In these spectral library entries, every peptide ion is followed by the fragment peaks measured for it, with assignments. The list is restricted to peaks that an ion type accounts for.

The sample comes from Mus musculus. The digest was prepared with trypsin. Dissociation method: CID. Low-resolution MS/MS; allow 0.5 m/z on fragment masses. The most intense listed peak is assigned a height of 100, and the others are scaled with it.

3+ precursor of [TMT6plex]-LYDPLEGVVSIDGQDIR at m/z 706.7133
288.30 -> 25 (y2),
403.32 -> 10 (y3),
502.00 -> 10 (y9^2),
509.46 -> 44 (b7^2),
558.79 -> 84 (b8^2),
588.40 -> 79 (y5),
608.45 -> 100 (b9^2),
635.42 -> 8 (y12-H2O^2),
642.97 -> 84 (b10-H2O^2),
651.88 -> 33 (b10^2),
691.98 -> 7 (y13-H2O^2),
699.53 -> 10 (b11-H2O^2),
816.56 -> 26 (y7),
858.47 -> 8 (b14^2),
886.54 -> 12 (y8-NH3),
903.56 -> 62 (y8),
904.66 -> 18 (y8+i),
916.28 -> 7 (b15^2),
960.58 -> 10 (b6),
972.81 -> 31 (b16^2),
1002.66 -> 33 (y9),
1003.62 -> 11 (y9+i),
1017.58 -> 25 (b7),
1018.57 -> 8 (b7+i),
1116.77 -> 22 (b8)
Match probability: 0.99